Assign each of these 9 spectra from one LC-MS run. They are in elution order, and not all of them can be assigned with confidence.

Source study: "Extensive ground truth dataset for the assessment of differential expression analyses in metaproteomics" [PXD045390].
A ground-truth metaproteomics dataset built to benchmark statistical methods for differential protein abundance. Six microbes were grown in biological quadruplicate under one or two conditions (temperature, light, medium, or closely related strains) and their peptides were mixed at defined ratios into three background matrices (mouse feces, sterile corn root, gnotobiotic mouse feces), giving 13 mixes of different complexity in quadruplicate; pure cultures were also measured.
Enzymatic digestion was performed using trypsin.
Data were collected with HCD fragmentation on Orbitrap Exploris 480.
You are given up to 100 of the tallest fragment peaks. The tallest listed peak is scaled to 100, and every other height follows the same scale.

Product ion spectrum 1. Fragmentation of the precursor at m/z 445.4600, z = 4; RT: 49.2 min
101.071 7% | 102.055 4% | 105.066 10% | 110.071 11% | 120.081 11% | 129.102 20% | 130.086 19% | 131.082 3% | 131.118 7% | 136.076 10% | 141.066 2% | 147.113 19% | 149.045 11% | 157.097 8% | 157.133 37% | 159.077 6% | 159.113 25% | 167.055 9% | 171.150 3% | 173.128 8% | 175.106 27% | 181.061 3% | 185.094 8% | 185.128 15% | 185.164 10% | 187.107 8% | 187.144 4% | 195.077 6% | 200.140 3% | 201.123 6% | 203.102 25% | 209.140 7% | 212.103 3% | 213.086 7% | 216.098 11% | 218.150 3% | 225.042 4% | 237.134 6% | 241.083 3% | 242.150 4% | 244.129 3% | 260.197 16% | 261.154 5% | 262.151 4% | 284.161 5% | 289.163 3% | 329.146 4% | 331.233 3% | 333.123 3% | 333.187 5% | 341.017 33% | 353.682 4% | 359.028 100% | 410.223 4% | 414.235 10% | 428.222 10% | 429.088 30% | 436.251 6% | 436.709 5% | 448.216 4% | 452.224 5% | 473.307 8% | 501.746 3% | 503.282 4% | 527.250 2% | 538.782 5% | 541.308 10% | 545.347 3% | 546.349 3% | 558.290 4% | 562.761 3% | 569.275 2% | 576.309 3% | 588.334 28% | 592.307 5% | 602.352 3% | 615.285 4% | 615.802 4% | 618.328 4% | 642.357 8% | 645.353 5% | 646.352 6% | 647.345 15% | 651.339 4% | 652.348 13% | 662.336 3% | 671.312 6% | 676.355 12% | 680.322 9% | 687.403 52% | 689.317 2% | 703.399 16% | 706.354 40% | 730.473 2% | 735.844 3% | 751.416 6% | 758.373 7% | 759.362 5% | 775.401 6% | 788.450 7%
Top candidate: unknown
Several fragments fit a peptide of similar m/z: TTVDAAALK, charge 2, m/z 445.25; its peaks: y1 147.11, b2 203.10, y2 260.20, y3 331.23, y5 473.31, y6 588.33, y7 687.40, y8 788.45

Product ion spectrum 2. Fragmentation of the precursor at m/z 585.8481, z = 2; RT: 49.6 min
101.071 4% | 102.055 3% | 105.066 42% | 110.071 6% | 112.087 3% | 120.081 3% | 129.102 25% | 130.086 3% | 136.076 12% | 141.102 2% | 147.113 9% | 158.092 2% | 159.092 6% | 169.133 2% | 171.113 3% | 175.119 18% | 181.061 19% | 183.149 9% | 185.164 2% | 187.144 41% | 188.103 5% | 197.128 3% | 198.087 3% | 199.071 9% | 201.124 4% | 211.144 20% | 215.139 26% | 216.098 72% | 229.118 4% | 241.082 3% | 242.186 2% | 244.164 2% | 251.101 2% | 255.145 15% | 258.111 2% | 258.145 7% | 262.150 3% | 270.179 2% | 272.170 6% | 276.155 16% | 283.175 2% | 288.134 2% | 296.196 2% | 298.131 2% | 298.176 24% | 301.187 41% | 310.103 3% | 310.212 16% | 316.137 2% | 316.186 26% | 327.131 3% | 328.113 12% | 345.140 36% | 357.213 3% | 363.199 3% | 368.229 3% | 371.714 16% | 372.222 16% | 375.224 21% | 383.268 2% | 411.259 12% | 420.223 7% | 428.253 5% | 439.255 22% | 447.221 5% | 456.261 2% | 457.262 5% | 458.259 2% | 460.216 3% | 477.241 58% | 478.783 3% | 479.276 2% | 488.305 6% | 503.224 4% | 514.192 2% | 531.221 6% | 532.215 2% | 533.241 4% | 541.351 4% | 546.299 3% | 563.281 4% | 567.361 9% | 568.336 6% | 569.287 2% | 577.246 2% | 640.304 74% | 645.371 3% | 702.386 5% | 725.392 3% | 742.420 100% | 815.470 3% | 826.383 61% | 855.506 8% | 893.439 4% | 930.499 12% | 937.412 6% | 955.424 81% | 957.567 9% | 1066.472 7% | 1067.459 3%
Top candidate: TLTIPVKNER, 90%
Explained intensity: 26%
Bonds covered: 6 of 9
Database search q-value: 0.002
Fragment matches:
m/z 175.12: y1
m/z 546.30: y4
m/z 645.37: y5
m/z 742.42: y6
m/z 371.71: y6(2+)
m/z 855.51: y7
m/z 428.25: y7(2+)
m/z 478.78: y8(2+)
m/z 215.14: b2
m/z 316.19: b3
m/z 158.09: y1-NH3
m/z 725.39: y6-NH3
m/z 363.20: y6-NH3(2+)
m/z 197.13: b2-H2O
m/z 298.18: b3-H2O
m/z 411.26: b4-H2O
m/z 187.14: a2
m/z 310.21: int IPV
m/z 102.06: immonium E
m/z 112.09: immonium R-NH3
Apparently also in the isolation window: SQEWYGGTSR, charge 2, m/z 585.76; its peaks: b2 216.10, y2 262.15, b3 345.14, y4 420.22, y5 477.24, b4 531.22, y6 640.30, y7 826.38, y8 955.42

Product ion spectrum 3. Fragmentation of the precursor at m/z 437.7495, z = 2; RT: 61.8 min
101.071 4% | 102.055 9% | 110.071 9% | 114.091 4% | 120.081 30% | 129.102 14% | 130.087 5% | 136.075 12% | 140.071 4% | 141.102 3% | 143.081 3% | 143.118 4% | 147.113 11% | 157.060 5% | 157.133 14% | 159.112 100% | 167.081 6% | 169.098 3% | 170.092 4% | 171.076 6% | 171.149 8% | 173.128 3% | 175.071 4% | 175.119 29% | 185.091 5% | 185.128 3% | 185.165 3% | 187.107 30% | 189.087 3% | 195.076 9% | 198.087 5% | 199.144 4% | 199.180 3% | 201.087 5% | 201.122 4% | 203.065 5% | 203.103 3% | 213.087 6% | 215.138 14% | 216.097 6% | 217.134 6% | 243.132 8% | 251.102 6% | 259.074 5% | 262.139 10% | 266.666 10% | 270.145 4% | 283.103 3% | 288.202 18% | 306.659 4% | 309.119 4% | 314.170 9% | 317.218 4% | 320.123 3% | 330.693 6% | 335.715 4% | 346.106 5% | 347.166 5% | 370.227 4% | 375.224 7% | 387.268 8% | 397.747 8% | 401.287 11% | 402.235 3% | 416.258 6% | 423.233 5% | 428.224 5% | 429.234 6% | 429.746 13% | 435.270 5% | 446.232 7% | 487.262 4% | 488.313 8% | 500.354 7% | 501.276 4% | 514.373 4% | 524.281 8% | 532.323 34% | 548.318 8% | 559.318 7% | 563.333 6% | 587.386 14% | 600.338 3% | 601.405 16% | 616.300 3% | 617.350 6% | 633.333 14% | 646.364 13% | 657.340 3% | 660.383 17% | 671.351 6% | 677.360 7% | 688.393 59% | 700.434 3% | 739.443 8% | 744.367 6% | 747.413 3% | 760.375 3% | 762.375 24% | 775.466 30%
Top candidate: SVAELIDK, 90%
Explained intensity: 29%
Bonds covered: 5 of 7
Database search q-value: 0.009
Fragment matches:
m/z 147.11: y1
m/z 262.14: y2
m/z 375.22: y3
m/z 617.35: y5
m/z 688.39: y6
m/z 187.11: b2
m/z 129.10: y1-H2O
m/z 130.09: y1-NH3
m/z 169.10: b2-H2O
m/z 159.11: a2
m/z 429.23: precursor-NH3(2+)
m/z 314.17: int AEL
m/z 102.06: immonium E

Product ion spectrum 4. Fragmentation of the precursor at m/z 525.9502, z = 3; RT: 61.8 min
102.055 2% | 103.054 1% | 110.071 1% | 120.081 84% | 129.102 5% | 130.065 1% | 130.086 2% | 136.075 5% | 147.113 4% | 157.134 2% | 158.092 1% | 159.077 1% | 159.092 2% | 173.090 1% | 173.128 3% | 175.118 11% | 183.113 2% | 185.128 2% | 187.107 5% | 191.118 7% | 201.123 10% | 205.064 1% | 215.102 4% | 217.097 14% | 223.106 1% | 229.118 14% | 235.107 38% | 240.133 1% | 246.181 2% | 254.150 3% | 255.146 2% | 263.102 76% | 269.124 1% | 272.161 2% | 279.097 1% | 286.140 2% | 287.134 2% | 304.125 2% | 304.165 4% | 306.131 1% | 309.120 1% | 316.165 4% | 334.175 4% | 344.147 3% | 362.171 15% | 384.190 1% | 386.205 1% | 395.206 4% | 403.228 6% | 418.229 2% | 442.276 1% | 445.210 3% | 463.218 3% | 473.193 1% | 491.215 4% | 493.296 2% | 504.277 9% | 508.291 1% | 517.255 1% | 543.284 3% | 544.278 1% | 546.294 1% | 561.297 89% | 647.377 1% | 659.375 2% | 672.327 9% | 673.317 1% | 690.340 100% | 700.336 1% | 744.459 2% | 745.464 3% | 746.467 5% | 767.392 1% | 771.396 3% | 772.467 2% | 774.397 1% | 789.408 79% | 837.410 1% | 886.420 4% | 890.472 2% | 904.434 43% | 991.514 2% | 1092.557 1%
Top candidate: LSALAETGWTKPSSK, 45%; or ISALAETGWTKPSSK, 45%
Fragment matches for the leading candidate:
m/z 147.11: y1
m/z 418.23: y4
m/z 647.38: y6
m/z 890.47: y8
m/z 991.51: y9
m/z 201.12: b2
m/z 272.16: b3
m/z 129.10: y1-H2O
m/z 130.09: y1-NH3
m/z 183.11: b2-H2O
m/z 254.15: b3-H2O
m/z 173.13: a2
m/z 102.06: immonium E
m/z 159.09: immonium W
Apparently also in the isolation window: FDVEGTVER, charge 2, m/z 526.26; its peaks: y1 175.12, b2 263.10, b3 362.17, y3 403.23, b4 491.22, y4 504.28, y5 561.30, y6 690.34, y7 789.41, y8 904.43

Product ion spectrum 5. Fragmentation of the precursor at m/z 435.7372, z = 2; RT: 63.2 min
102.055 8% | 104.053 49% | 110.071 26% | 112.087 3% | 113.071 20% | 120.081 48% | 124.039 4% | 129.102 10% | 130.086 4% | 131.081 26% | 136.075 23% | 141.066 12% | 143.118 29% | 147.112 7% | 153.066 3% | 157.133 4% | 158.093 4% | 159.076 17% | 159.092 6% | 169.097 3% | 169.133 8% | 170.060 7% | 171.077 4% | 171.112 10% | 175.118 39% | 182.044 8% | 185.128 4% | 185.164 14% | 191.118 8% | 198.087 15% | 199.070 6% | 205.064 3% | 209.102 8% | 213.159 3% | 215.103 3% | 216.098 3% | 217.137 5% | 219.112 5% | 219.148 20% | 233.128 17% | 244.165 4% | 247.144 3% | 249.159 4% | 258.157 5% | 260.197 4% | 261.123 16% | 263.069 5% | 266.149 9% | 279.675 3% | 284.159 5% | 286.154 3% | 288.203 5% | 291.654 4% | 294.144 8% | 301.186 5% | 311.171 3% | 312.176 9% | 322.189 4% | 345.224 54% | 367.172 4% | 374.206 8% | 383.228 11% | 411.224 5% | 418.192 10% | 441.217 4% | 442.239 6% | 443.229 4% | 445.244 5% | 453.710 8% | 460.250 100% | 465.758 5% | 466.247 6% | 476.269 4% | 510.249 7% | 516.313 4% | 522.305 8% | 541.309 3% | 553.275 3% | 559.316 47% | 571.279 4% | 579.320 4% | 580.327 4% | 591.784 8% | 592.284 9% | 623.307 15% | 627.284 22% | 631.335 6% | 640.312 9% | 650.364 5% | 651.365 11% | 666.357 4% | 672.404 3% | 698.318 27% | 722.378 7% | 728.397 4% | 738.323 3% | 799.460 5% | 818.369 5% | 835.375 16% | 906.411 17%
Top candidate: [Gln->pyro-Glu]-QVTVDGIR, 80%; or another sequence or form, 20%
Fragment matches:
m/z 175.12: y1
m/z 288.20: y2
m/z 345.22: y3
m/z 460.25: y4
m/z 559.32: y5
m/z 411.22: b4
m/z 158.09: y1-NH3
m/z 442.24: y4-H2O
m/z 541.31: y5-H2O
m/z 294.14: b3-H2O
m/z 284.16: a3
m/z 383.23: a4
m/z 112.09: immonium R-NH3
Apparently also in the isolation window: GTGLMPYLAHAGEEHR, charge 4, m/z 435.46; its peaks: b2 159.08, b3 216.10, y2 312.18, y3 441.22, y5 627.28, y6 698.32, y7 835.38, y8 906.41

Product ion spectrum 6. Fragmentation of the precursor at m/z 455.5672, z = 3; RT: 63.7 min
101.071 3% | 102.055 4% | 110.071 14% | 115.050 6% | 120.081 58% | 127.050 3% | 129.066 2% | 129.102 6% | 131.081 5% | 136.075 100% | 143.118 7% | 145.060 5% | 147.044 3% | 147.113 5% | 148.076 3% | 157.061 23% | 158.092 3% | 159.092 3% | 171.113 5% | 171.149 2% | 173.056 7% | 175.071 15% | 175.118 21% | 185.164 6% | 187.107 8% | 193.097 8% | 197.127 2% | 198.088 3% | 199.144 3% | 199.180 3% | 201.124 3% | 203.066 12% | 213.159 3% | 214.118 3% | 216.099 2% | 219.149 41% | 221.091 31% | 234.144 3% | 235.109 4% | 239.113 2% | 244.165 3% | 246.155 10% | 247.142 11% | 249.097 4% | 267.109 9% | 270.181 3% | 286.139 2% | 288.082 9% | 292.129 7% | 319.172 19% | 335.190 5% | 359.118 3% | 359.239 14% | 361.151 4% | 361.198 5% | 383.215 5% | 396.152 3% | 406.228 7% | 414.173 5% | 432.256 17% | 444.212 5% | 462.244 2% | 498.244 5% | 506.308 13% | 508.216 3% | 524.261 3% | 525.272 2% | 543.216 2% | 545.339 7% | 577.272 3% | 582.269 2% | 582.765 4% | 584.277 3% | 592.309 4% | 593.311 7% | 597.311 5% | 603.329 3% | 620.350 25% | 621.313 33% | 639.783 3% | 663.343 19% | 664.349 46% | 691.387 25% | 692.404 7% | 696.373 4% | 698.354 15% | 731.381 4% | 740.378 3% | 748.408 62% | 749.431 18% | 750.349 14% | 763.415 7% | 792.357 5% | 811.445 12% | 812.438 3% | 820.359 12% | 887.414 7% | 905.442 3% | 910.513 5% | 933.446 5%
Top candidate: RGTFDDGALLGSR, 75%; or another sequence or form, 25%
Fragment matches:
m/z 175.12: y1
m/z 319.17: y3
m/z 432.26: y4
m/z 545.34: y5
m/z 158.09: b3(2+)
m/z 462.24: b4
m/z 577.27: b5
m/z 820.36: b8
m/z 933.45: b9
m/z 792.36: a8
m/z 905.44: a9
m/z 120.08: immonium F
Apparently also in the isolation window: YGANFLAR, charge 2, m/z 456.24; its peaks: b2 221.09, y2 246.16, b3 292.13, y3 359.24, y4 506.31, y5 620.35, y6 691.39, y7 748.41

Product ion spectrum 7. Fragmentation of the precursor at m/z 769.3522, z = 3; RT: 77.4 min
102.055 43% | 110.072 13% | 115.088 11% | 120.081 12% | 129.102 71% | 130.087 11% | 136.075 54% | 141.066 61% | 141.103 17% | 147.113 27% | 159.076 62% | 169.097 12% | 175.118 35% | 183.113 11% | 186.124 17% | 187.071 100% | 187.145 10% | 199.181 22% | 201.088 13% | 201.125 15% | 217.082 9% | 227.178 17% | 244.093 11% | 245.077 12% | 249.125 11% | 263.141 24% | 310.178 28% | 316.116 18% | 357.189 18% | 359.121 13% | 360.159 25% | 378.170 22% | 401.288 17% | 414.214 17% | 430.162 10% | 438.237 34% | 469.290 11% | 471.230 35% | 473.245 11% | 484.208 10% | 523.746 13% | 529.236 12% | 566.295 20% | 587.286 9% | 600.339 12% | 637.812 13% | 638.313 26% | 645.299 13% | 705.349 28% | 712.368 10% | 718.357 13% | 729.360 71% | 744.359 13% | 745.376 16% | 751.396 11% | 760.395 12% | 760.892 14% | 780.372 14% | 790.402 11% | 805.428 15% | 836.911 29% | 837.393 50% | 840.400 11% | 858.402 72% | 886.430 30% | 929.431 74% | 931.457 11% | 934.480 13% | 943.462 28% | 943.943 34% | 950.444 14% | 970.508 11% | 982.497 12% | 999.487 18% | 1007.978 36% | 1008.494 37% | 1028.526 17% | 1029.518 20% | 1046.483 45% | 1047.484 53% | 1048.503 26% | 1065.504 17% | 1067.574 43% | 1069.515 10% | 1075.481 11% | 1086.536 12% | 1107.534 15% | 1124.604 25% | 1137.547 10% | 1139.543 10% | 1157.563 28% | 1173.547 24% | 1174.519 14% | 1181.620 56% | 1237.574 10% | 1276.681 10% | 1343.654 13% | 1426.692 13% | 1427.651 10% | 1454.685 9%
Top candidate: none found

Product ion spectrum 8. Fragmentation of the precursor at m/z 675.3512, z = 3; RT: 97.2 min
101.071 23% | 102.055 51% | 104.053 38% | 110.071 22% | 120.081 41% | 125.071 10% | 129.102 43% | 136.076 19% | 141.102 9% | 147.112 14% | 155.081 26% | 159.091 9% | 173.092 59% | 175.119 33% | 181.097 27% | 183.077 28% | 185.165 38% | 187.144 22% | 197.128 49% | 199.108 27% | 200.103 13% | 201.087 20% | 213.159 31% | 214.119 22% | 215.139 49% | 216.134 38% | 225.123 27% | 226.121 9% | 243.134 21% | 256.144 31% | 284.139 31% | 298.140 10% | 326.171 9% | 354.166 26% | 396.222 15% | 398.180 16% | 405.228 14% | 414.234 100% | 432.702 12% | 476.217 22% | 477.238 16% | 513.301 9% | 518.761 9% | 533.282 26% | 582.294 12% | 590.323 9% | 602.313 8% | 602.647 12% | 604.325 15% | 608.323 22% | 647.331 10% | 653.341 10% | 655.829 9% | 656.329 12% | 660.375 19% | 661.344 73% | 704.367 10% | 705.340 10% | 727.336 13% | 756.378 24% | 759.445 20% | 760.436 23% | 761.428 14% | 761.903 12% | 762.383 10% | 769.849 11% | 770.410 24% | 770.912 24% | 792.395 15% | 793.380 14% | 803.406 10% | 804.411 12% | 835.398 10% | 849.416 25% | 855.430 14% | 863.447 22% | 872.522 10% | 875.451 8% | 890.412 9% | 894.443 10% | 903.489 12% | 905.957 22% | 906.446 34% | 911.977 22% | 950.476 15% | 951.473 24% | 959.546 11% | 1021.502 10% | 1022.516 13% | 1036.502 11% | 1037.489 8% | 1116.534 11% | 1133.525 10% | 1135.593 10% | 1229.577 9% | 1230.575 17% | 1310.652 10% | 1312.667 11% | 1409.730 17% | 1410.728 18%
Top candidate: no confident match

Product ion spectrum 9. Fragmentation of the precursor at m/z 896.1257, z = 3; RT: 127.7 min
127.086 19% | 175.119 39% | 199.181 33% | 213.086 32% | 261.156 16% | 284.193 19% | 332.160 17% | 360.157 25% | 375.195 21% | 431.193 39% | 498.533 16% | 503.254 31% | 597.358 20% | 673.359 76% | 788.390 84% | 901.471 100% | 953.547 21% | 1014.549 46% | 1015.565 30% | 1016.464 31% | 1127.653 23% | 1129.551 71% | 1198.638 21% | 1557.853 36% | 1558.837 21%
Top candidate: DSTGKQNDLGLPDFALLLDGLQAER, 90%
Explained intensity: 74%
Bonds covered: 10 of 24
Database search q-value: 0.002
Fragment matches:
m/z 175.12: y1
m/z 375.20: y3
m/z 503.25: y4
m/z 673.36: y6
m/z 788.39: y7
m/z 901.47: y8
m/z 1014.55: y9
m/z 1127.65: y10
m/z 1557.85: y14
m/z 1016.46: b10
m/z 1129.55: b11
m/z 213.09: int PD
m/z 360.16: int PDF
m/z 431.19: int PDFA